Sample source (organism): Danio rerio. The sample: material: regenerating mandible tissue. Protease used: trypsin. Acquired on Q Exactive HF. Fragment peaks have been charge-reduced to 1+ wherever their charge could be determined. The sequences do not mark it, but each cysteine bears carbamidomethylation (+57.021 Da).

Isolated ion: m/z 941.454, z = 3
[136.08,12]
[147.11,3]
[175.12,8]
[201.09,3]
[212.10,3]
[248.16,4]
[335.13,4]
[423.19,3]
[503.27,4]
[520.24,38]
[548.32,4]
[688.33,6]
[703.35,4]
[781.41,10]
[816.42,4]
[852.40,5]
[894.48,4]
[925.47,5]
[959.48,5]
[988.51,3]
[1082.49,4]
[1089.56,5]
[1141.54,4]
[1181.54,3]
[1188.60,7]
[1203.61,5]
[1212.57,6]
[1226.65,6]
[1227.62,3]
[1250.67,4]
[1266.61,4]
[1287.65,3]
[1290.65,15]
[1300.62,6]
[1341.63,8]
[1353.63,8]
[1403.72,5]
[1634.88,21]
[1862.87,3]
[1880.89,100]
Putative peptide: VPTHIVDYSEAEQSDEQLYQEITK - very likely, 90%
Modifications: none; Elemental formula: C123H188N30O46; Backbone bonds with an ion: 11 of 23; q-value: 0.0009; Protein's organism: Danio rerio; Stretches of unproven order: V1-I5, V6-Y8, S9-E10, D15-Q17, Y19-I22
Peak identities:
136.08 → Y immonium
781.41 → y6
1341.63 → b12
1353.63 → y11
1212.57 → b11
925.47 → b8
1141.54 → b10
548.32 → b5
248.16 → y2
503.27 → y8-NH3++
1266.61 → y10
894.48 → y7
147.11 → y1